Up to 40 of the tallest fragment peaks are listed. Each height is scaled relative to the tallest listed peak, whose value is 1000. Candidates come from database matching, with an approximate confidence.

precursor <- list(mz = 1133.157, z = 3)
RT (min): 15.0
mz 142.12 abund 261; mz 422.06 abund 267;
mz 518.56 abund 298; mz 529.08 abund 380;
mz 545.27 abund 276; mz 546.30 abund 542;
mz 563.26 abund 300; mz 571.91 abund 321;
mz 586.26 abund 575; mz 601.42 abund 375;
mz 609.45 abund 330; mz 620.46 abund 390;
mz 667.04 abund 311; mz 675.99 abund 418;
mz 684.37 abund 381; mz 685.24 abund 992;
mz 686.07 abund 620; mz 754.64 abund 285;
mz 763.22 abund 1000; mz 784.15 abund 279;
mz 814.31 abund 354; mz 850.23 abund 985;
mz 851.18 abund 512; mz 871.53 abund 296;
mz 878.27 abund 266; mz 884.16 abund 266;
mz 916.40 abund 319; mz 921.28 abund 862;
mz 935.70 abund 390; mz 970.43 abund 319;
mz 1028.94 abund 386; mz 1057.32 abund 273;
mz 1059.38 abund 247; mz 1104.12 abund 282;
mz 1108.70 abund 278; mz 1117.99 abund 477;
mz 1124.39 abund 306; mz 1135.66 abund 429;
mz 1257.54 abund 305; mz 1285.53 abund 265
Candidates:
- RNESVVNNGSSLEMGGNESNSANEASGSGGGSGER, good, 90%
Modified residues: none
Bond coverage: 10 of 34
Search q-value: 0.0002
From protein: Inhibitor of growth protein (Dmel\CG7379, Q9VEF5)
Protein positions: 236-270
Protein's organism: Drosophila melanogaster
Measured neutral mass: 3396.449 Da
Fragment annotation:
mz 142.12 abund 261 ?; mz 422.06 abund 267 ?;
mz 518.56 abund 298 ?; mz 529.08 abund 380 b10++;
mz 545.27 abund 276 ?; mz 546.30 abund 542 ?;
mz 563.26 abund 300 ?; mz 571.91 abund 321 ?;
mz 586.26 abund 575 b5; mz 601.42 abund 375 ?;
mz 609.45 abund 330 ?; mz 620.46 abund 390 ?;
mz 667.04 abund 311 ?; mz 675.99 abund 418 ?;
mz 684.37 abund 381 ?; mz 685.24 abund 992 b6;
mz 686.07 abund 620 ?; mz 754.64 abund 285 ?;
mz 763.22 abund 1000 y9; mz 784.15 abund 279 ?;
mz 814.31 abund 354 ?; mz 850.23 abund 985 y10;
mz 851.18 abund 512 y10 isotope; mz 871.53 abund 296 ?;
mz 878.27 abund 266 ?; mz 884.16 abund 266 y19++;
mz 916.40 abund 319 ?; mz 921.28 abund 862 y11;
mz 935.70 abund 390 ?; mz 970.43 abund 319 b9;
mz 1028.94 abund 386 ?; mz 1057.32 abund 273 b10;
mz 1059.38 abund 247 ?; mz 1104.12 abund 282 ?;
mz 1108.70 abund 278 b22-H2O++ or b22-NH3++; mz 1117.99 abund 477 b22++;
mz 1124.39 abund 306 ?; mz 1135.66 abund 429 ?;
mz 1257.54 abund 305 b12; mz 1285.53 abund 265 ?

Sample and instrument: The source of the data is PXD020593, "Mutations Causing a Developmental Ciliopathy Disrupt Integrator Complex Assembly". Species listed for the study: Drosophila melanogaster and Homo sapiens. Sample conditions: strain: S2. Protease: trypsin. Instrument = Orbitrap Fusion. Expect fragment mass errors of up to 0.5 m/z.